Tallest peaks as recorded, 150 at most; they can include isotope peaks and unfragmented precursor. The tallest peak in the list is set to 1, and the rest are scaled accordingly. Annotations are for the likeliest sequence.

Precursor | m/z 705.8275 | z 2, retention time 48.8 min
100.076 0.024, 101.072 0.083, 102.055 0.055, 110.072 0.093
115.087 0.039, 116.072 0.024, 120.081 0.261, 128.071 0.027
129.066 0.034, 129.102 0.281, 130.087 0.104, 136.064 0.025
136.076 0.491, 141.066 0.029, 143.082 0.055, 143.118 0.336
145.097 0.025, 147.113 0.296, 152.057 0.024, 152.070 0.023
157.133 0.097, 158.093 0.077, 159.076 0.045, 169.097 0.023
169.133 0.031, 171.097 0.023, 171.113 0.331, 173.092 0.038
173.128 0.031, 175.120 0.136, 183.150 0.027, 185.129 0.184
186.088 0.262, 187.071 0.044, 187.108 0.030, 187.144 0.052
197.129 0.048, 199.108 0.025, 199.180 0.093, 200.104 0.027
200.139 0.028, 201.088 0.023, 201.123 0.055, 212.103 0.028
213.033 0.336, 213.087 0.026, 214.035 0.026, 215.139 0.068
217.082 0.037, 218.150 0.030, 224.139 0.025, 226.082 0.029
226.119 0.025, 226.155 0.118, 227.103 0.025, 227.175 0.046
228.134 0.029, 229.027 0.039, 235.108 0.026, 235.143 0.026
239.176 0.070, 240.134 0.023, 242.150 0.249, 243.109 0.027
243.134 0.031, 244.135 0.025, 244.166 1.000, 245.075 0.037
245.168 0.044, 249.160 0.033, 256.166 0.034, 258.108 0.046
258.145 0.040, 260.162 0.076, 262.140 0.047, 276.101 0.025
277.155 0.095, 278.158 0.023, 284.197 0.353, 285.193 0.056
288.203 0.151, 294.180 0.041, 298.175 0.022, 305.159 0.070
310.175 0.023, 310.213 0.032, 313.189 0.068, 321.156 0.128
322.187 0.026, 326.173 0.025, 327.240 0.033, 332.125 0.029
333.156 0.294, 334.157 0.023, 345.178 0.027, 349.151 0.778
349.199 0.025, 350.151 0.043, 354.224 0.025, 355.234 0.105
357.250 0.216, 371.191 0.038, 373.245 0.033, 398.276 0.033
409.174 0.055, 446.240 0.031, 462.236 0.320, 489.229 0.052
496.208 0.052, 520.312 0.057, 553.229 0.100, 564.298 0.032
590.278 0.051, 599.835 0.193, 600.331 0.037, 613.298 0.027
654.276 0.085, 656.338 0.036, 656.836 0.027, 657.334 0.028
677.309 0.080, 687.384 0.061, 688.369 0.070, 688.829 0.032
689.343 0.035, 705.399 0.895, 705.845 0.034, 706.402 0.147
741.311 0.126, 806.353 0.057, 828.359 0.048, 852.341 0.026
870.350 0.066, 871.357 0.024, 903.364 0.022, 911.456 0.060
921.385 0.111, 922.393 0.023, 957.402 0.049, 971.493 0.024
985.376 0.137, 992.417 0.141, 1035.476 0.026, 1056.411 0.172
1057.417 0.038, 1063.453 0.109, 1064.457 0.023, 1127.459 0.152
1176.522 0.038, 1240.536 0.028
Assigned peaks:
147.113,y1
262.140,y2
409.174,y3
496.208,y4
553.229,y5
654.276,y6
741.311,y7
870.350,y8
985.376,y9
1056.411,y10
1127.459,y11
1240.536,y12
677.309,y13(2+)
171.113,b2
284.197,b3
355.234,b4
129.102,y1-18
130.087,y1-17
345.178,y3-64
489.229,y5-64
590.278,y6-64
806.353,y8-64
852.341,y8-18
921.385,y9-64
992.417,y10-64
1063.453,y11-64
143.118,a2
327.240,a4
256.166,internal LAA
258.108,internal AAD
371.191,internal LAAD
102.055,immonium E
871.357,y8 M+1
922.393,y9-64 M+1
1057.417,y10 M+1
1064.457,y11-64 M+1
Potential peptides: {"GILAADESTGSM[+15.9949]DK": "near certain, 99%"}
Mods: oxidation on M12
Calculated mass: 1409.6344 Da
Error: +4.3 ppm
Matched intensity: 28%
Cleavages seen: 13 of 13
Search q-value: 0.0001
From protein: Fructose-bisphosphate aldolase 1 (aldo-1, P54216)
Location: 29-42
Precursor neutral mass: 1409.640 Da

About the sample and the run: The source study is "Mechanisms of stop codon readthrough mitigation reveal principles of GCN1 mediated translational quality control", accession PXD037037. The study covers Caenorhabditis elegans and Homo sapiens. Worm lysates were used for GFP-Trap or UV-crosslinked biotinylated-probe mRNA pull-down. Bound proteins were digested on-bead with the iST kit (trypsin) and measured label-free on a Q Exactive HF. Enzyme used for proteolysis: trypsin. How were the spectra acquired? On Q Exactive HF, using HCD.